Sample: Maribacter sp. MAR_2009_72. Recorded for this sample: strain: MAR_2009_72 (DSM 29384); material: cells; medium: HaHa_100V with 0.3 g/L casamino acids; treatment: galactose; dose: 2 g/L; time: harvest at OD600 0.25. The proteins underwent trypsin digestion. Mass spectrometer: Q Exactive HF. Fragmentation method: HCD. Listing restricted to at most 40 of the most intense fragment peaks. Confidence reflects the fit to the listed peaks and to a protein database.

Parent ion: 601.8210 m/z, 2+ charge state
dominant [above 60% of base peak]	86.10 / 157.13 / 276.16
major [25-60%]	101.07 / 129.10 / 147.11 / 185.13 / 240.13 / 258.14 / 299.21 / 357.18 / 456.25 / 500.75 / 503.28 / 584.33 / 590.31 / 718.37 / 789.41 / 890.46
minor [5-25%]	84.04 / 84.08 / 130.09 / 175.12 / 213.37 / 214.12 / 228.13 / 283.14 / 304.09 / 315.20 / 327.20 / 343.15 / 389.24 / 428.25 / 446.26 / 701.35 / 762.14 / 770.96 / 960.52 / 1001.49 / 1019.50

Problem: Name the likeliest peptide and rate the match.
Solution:
* ALQTAQSNLEK, 99%

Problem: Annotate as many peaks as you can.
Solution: 157.13 a2+, 86.10 immonium L/I, 276.16 y2+, 129.10 y1-H2O+, 890.46 y8+, 101.07 immonium Q, 258.14 y2-H2O+, 500.75 y9-H2O++, 185.13 b2+, 503.28 y4+, 357.18 int(NLE), 789.41 y7+, 147.11 y1+, 718.37 y6+, 590.31 y5+, 130.09 y1-NH3+, 701.35 y6-NH3+, 84.08 immonium K-NH3, 389.24 y3+, 84.04 immonium E-H2O, 1001.49 y9-NH3+, 228.13 int(NL)

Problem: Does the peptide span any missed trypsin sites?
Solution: No missed sites.

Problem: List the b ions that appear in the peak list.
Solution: b2.

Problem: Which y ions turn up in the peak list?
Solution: y1, y2, y3, y4, y5, y6, y7 and y8.